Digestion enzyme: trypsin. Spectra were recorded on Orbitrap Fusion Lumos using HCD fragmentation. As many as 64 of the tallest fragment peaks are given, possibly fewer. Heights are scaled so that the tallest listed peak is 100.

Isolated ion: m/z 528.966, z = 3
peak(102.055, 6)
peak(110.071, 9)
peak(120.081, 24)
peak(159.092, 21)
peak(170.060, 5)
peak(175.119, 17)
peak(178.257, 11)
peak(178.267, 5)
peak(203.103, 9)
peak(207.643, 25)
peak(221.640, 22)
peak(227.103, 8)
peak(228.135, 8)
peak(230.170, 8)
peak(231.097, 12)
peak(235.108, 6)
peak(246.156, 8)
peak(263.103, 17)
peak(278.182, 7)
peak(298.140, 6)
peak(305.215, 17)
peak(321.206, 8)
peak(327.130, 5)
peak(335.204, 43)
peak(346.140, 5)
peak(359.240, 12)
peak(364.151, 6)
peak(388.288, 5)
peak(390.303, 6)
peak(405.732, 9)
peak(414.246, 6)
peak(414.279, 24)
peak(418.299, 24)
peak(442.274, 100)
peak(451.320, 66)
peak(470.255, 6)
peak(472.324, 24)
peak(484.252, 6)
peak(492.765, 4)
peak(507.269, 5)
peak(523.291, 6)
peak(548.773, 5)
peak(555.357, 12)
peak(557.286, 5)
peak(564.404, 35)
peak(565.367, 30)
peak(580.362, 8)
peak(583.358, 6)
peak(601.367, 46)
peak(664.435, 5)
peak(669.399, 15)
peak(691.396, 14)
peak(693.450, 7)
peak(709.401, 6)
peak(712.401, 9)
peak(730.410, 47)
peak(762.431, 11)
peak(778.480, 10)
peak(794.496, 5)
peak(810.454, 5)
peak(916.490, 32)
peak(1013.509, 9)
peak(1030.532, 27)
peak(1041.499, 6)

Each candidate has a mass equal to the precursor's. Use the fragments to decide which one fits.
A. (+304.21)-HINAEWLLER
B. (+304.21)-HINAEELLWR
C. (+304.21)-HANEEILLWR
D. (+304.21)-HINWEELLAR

Option D. b and y ion matches: 9 for A, 9 for B, 3 for C and 16 for D.

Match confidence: almost certain
Peaks accounted for: 175.119 is y1, 246.156 is y2, 359.240 is y3, 472.324 is y4, 601.367 is y5, 730.410 is y6, 916.490 is y7, 1030.532 is y8, 442.274 is b1, 221.640 is b1²⁺, 555.357 is b2, 278.182 is b2²⁺, 669.399 is b3, 335.204 is b3²⁺, 492.765 is b5²⁺, 557.286 is b6²⁺, 583.358 is y5-H2O, 712.401 is y6-H2O, 1013.509 is y8-NH3, 484.252 is b5-NH3²⁺, 548.773 is b6-NH3²⁺, 414.279 is a1, 523.291 is p-NH3³⁺, 228.135 is IN internal, 102.055 is immonium E, 110.071 is immonium H, 159.092 is immonium W, 305.215 is tag ion